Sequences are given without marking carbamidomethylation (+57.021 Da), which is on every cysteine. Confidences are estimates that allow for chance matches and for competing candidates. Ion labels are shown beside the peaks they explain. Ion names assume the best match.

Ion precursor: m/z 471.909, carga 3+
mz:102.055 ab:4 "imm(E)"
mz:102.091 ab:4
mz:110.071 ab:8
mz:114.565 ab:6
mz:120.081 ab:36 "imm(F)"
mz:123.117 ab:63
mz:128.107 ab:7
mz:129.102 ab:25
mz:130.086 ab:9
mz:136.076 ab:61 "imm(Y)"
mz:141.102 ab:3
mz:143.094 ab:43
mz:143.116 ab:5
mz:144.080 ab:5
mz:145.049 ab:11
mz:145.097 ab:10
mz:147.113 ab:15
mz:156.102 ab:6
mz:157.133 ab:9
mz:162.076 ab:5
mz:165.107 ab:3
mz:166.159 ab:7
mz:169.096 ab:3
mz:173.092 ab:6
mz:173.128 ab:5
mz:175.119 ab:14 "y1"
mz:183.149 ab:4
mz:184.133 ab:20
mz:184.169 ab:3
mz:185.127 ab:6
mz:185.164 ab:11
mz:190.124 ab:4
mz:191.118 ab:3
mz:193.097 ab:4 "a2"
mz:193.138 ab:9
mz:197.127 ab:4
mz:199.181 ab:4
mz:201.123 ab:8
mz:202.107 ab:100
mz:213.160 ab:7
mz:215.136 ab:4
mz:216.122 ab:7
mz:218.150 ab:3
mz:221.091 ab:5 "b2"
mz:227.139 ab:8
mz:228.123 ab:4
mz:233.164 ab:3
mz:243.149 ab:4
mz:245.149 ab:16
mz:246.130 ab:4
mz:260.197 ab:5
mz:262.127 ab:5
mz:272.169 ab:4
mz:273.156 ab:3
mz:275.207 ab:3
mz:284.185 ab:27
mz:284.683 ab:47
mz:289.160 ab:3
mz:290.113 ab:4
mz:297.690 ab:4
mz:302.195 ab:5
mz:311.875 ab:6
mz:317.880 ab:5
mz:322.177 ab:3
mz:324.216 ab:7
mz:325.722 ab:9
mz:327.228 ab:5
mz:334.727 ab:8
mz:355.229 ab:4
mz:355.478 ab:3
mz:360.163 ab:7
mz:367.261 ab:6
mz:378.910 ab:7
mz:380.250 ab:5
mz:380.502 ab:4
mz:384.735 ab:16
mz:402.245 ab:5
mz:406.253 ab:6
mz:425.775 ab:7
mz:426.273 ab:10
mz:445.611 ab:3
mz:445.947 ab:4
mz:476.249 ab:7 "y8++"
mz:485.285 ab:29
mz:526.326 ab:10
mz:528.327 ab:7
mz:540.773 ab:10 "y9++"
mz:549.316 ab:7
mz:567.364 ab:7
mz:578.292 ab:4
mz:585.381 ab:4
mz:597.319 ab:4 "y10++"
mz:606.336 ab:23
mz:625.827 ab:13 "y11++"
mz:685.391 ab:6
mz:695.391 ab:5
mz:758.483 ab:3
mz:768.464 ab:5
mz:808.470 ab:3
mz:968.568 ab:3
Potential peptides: {"YGIEAFSDSLRR": 0.90}
Mods: none
Share of listed intensity explained: 16%
Observed mass: 1412.705 Da
Stretches of unproven order: A5-R11

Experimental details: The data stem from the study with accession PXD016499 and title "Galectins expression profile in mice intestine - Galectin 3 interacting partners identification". In terms of species, the sample is from Mus musculus. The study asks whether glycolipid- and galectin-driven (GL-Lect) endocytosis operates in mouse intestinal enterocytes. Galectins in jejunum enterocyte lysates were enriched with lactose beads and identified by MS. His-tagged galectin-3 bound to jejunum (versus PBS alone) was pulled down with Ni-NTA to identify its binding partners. Experimental condition: strain: C57BL/6; material: jejunum enterocytes. Cleaved with trypsin. Frag. method: HCD.